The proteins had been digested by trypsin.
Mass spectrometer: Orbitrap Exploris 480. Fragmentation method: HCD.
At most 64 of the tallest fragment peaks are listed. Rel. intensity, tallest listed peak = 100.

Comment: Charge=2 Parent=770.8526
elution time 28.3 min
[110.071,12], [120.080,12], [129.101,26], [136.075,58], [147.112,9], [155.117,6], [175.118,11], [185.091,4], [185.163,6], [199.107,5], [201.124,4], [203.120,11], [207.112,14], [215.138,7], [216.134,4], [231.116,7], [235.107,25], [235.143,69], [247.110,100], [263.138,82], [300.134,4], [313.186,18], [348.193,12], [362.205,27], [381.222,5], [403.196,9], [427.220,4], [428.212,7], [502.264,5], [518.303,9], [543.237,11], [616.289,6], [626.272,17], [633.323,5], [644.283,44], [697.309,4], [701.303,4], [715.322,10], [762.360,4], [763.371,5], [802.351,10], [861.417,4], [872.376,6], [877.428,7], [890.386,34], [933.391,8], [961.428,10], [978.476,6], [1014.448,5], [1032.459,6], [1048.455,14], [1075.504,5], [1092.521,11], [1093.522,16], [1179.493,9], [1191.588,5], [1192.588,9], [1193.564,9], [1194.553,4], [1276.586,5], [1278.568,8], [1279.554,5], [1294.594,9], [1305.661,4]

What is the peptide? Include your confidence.
YVVMSAPSKDDTPM
Confidence: very strong

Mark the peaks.
136.08: Imm-Y
185.09: int. PS
199.11: int. TP
203.12: int. VM-CO
216.13: int. SK
231.12: int. VM
235.14: a2
247.11: y2
263.14: b2
313.19: int. PSK
362.21: b3
428.21: int. PSKD
543.24: int. PSKDD
644.28: int. PSKDDT
872.38: y8-H2O
890.39: y8
961.43: y9
1048.46: y10
1179.49: y11
1276.59: b12-H2O
1278.57: y12
1294.59: b12